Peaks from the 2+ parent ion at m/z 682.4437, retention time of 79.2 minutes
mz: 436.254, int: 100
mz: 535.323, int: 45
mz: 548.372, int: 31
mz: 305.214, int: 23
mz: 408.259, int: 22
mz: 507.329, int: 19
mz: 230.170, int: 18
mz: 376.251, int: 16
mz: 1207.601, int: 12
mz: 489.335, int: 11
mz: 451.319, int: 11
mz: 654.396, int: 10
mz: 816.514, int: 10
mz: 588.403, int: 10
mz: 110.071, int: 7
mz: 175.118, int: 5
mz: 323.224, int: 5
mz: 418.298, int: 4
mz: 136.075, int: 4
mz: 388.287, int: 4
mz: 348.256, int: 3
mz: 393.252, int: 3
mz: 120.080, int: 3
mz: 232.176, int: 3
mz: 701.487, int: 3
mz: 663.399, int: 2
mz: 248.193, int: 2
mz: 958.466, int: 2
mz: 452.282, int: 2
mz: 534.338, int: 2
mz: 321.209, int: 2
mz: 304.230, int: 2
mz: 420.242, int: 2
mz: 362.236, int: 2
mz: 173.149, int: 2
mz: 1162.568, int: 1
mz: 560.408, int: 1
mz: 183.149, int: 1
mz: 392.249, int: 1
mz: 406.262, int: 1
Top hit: [TMTpro]-AIVIDPK[TMTpro]
Reliability: firm, 99%
PTMs: a TMTpro tag on the N-terminus and a TMTpro tag on K7 | Precursor error: -0.2 ppm | Protein match: Cell division cycle protein 27 homolog (Cdc27, A2A6Q5) | Protein positions: 696-702 | Protein's organism: Mus musculus | Order taken from the database: none
Identified fragments:
451.319	y1 +K[TMTpro]
548.372	y2 +P
663.399	y3 +D
376.251	b1 +[TMTpro]-A
489.335	b2 +I
588.403	b3 +V
701.487	b4 +I
816.514	b5 +D
348.256	a1
560.408	a3
305.214	intact tag

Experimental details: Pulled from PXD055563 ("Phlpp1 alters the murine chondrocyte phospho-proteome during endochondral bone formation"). Source organism: Mus musculus. Conditions of this sample: material: chondrocytes; extract: total protein (unenriched); fraction: 11. The proteins underwent trypsin digestion. The mass spectrometer was Orbitrap Fusion Lumos.